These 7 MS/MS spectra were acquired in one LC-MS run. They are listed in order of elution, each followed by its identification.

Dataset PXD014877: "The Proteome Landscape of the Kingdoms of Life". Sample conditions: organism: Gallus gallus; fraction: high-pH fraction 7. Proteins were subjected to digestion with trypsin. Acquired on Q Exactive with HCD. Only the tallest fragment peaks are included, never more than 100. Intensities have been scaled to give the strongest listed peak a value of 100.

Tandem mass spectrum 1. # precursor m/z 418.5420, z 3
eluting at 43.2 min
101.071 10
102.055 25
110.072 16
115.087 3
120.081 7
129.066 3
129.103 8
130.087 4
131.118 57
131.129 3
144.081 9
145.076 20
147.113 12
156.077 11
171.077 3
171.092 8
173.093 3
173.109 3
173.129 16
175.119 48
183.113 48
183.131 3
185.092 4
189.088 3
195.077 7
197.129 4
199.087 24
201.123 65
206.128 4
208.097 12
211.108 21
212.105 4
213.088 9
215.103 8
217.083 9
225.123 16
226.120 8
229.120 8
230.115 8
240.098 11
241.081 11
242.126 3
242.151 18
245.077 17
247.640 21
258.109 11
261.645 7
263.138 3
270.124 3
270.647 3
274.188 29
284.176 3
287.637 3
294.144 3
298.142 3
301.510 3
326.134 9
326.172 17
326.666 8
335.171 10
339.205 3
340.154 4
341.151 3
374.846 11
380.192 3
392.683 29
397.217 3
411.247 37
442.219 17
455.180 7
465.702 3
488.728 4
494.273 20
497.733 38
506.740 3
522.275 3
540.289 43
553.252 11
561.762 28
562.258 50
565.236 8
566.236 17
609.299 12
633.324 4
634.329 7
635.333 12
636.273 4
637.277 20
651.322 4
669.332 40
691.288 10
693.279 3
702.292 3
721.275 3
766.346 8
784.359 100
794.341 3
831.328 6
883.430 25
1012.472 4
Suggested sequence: LQEVDEEHVR
Certainty: firm, 99%
Alternatives: none found
Fragment matches:
y1 +R 175.12
y2 +V 274.19
y3 +H 411.25
y3 2+ 206.13
y4 +E 540.29
y4 2+ 270.65
y5 +E 669.33
y5 2+ 335.17
y6 +D 784.36
y6 2+ 392.68
y7 +V 883.43
y7 2+ 442.22
y8 +E 1012.47
y8 2+ 506.74
b2 +LQ 242.15
y4-H2O 522.28
y4-H2O 2+ 261.65
y5-H2O 651.32
y6-H2O 766.35
y8-H2O 2+ 497.73
y9-H2O 2+ 561.76
y9-NH3 2+ 562.26
b2-NH3 225.12
int EV-CO 201.12
int EV-H2O 211.11
int VD 215.10
int DE-CO 217.08
int EV 229.12
int QE-CO 230.12
int QE-H2O 240.10
int DE 245.08
int QE 258.11
immonium Q 101.07
immonium E 102.06
immonium H 110.07

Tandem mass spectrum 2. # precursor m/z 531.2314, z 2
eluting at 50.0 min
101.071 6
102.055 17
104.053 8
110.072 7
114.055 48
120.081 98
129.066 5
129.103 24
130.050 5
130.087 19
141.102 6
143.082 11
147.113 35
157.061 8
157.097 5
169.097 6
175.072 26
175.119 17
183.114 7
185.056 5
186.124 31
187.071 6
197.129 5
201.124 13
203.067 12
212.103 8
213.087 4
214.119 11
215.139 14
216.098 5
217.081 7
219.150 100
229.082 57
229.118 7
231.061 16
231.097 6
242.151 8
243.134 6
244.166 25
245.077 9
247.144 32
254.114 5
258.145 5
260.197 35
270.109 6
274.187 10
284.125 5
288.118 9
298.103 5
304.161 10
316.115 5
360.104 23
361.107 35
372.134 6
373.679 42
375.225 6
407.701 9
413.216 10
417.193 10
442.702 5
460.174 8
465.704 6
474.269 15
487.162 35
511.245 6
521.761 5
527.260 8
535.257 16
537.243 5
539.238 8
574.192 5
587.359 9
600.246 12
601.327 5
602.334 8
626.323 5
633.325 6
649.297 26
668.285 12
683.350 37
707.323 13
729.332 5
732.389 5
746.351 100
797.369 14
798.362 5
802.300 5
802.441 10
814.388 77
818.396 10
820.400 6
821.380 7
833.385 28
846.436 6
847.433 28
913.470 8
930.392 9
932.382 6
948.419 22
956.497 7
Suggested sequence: (ac)-ADSPNC(cam)DLK
Certainty: firm, 99%
Alternatives: none found
Fragment matches:
y1 +K 147.11
y2 +L 260.20
y3 +D 375.23
y4 +C(cam) 535.26
y5 +N 649.30
y6 +P 746.35
y6 2+ 373.68
y7 +S 833.39
y7 2+ 417.19
y8 +D 948.42
b1 +(ac)-A 114.06
b2 +D 229.08
b3 +S 316.12
y1-H2O 129.10
y1-NH3 130.09
y6-NH3 729.33
y8-H2O 930.39
y8-H2O 2+ 465.70
b3-H2O 298.10
a3 288.12
int PNC(cam) 372.13
int PNC(cam)D 487.16
int PNC(cam)DL 600.25

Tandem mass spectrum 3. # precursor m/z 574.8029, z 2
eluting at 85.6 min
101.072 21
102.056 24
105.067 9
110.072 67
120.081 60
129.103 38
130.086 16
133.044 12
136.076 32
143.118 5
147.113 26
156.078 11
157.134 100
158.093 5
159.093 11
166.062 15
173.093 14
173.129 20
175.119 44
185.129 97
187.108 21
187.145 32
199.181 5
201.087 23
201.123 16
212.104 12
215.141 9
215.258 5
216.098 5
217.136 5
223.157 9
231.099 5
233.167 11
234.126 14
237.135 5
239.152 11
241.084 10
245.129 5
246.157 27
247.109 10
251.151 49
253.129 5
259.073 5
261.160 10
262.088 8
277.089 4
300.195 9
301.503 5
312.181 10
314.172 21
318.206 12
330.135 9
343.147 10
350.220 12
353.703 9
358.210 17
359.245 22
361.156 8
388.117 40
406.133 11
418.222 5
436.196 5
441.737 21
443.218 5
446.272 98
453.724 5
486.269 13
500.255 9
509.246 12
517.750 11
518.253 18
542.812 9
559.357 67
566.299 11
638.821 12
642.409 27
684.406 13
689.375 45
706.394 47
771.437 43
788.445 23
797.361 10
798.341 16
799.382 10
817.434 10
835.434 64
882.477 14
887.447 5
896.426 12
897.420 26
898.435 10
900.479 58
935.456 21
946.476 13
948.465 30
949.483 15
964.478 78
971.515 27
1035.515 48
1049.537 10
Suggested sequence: LAEEM(ox)LSLAR
Certainty: firm, 99%
Alternatives: none found
Fragment matches:
y1 +R 175.12
y2 +A 246.16
y3 +L 359.25
y4 +S 446.27
y5 +L 559.36
y6 +M(ox) 706.39
y6 2+ 353.70
y7 +E 835.43
y7 2+ 418.22
y8 +E 964.48
y9 +A 1035.52
b2 +LA 185.13
b3 +E 314.17
b4 +E 443.22
y1-NH3 158.09
y7-CH4SO 771.44
y8-CH4SO 900.48
y8-H2O 946.48
y9-CH4SO 971.52
a2 157.13
immonium E 102.06

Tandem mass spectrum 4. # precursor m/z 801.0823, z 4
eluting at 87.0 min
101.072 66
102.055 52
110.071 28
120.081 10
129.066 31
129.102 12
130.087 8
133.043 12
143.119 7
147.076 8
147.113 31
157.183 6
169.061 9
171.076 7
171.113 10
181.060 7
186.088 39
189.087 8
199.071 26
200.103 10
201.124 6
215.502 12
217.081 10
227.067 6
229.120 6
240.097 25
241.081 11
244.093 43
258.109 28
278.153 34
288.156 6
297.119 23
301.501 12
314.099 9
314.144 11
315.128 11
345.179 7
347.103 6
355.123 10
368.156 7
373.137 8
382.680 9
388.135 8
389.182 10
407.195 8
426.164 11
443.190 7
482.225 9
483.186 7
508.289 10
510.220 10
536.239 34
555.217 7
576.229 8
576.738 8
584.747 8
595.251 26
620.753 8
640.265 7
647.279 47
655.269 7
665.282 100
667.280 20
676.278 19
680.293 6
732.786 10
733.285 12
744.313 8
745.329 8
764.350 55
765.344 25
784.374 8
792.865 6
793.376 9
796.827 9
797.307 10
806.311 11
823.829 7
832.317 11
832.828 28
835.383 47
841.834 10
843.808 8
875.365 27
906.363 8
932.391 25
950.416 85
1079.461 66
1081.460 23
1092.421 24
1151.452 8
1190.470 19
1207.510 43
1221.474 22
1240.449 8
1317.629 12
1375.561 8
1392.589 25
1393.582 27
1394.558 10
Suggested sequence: ESDPVHPMGC(cam)EQDQAQGQQEDAVEEEMK
Certainty: good, 90%
Alternatives: none found
Fragment matches:
y1 +K 147.11
y2 +M 278.15
y3 +E 407.20
y4 +E 536.24
y6 +VE 764.35
y6 2+ 382.68
y7 +A 835.38
y9 +ED 1079.46
y10 +Q 1207.51
y12 +GQ 1392.59
b2 +ES 217.08
b6 665.28
b9 +PMG 950.42
y1-H2O 129.10
y1-NH3 130.09
y3-H2O 389.18
y10-NH3 1190.47
y10-H2O 2+ 595.25
y12-NH3 1375.56
b2-H2O 199.07
b3-H2O 314.10
b5-H2O 510.22
b6-H2O 647.28
b8-H2O 875.37
b9-H2O 932.39
b10-H2O 1092.42
b11-H2O 1221.47
b13-H2O 2+ 732.79
b14-NH3 2+ 797.31
b15-H2O 2+ 832.32
b15-NH3 2+ 832.83
a1 102.06
a2 189.09
p-NH3 4+ 796.83
int AV-CO 143.12
int AV 171.11
int QG 186.09
int QA 200.10
int VE-CO 201.12
int VE 229.12
int EQ-H2O 240.10
int QD 244.09
int EQ 258.11
int QGQ 314.14
int DQA 315.13
int GC(cam)E 347.10
int EQD-H2O 355.12
int EQD 373.14
int EEE 388.14
int QDQA 443.19
immonium Q 101.07
immonium H 110.07
immonium C(cam) 133.04
b13-H2O 2+ iso1 733.29
y12 iso1 1393.58

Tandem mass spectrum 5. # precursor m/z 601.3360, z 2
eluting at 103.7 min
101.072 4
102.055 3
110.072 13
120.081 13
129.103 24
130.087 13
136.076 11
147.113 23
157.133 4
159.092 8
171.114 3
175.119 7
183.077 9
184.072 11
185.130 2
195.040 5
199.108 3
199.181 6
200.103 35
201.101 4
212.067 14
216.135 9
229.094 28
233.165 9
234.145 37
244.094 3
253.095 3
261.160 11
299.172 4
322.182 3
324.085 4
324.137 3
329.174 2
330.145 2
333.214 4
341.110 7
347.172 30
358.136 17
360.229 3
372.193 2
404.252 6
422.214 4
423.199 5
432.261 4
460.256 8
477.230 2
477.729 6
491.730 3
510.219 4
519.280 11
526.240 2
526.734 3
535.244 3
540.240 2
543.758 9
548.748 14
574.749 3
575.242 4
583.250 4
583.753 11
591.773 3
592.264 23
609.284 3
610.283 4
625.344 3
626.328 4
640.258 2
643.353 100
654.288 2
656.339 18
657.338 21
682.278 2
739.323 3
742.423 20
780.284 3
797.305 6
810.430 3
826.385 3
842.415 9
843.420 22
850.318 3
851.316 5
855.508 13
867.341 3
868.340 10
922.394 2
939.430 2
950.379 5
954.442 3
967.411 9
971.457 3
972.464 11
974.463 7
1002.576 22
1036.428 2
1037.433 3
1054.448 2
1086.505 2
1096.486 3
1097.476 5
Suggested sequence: AQFLVPAGSVGR
Certainty: good, 90%
Alternatives: none found
Fragment matches:
y1 +R 175.12
y7 643.35
y7 2+ 322.18
y8 +V 742.42
y9 +L 855.51
y10 +F 1002.58
b2 +AQ 200.10
b3 +F 347.17
b4 +L 460.26
y7-H2O 625.34
y7-NH3 626.33
b2-NH3 183.08
b3-NH3 330.15
a4 432.26
int FLV 360.23
immonium Q 101.07
immonium F 120.08

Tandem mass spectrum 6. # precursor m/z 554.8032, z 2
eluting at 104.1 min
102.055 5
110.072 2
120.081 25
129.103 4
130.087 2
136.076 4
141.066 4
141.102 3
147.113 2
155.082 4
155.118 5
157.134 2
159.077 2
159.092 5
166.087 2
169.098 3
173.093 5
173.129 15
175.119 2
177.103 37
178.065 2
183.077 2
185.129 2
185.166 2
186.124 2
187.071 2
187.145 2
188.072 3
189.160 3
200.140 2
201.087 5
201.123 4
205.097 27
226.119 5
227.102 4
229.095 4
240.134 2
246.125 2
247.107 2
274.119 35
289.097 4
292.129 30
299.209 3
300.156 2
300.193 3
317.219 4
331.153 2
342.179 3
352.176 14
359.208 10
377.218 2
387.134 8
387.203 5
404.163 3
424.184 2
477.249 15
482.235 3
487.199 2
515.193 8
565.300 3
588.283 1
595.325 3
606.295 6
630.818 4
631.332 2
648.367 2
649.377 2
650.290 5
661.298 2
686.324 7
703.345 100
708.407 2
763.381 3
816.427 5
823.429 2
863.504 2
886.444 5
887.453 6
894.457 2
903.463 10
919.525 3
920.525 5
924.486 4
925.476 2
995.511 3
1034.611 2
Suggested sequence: IATDLLGYSR
Certainty: good, 90%
Alternatives: none found
Fragment matches:
y1 +R 175.12
y4 +GYS 482.24
y5 +L 595.33
y6 +L 708.41
y7 +D 823.43
y8 +T 924.49
y9 +A 995.51
b2 +IA 185.13
a2 157.13
immonium Y 136.08

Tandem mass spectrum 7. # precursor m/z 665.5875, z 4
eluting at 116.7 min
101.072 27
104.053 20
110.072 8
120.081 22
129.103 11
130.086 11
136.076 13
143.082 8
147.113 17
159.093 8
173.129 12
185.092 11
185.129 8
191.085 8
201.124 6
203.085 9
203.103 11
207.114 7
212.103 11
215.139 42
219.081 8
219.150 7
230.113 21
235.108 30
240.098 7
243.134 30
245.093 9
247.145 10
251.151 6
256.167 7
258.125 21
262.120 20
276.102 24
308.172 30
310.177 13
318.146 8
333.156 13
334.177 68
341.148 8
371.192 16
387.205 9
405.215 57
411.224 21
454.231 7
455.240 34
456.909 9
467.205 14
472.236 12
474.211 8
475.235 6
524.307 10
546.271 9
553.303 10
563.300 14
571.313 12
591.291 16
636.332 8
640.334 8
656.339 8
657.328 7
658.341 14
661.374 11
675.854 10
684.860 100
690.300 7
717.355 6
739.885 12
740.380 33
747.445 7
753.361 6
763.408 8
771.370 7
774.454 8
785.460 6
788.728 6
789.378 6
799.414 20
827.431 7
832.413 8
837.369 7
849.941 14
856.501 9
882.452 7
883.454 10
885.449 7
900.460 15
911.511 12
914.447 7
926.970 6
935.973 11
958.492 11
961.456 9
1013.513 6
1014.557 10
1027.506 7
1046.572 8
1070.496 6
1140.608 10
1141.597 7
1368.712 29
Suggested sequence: LEQTVSMATTTQPMTQHLHITYK
Certainty: firm, 99%
Alternatives: none found
Fragment matches:
y1 +K 147.11
y2 +Y 310.18
y3 +T 411.22
y4 +I 524.31
y5 +H 661.37
y6 +L 774.45
y7 +H 911.51
y9 +TQ 1140.61
y10 2+ +M 636.33
y11 +P 1368.71
y11 2+ 684.86
y11 3+ 456.91
y13 2+ +TQ 799.41
y14 2+ +T 849.94
y15 2+ +T 900.46
y16 2+ +A 935.97
b2 +LE 243.13
b3 +Q 371.19
b4 +T 472.24
b5 +V 571.31
b6 +S 658.34
b7 +M 789.38
b9 +AT 961.46
y1-H2O 129.10
y1-NH3 130.09
y11-H2O 2+ 675.85
y12-H2O 2+ 739.89
y12-NH3 2+ 740.38
y16-H2O 2+ 926.97
b4-H2O 454.23
b5-H2O 553.30
b6-H2O 640.33
b7-H2O 771.37
a2 215.14
int TV-CO 173.13
int TT-H2O 185.09
int SM-CO 191.09
int TV 201.12
int MA 203.09
int TT 203.10
int QT-H2O 212.10
int SM 219.08
int QT 230.11
int HL 251.15
int VSM 318.15
immonium Q 101.07
immonium M 104.05
immonium H 110.07
immonium Y 136.08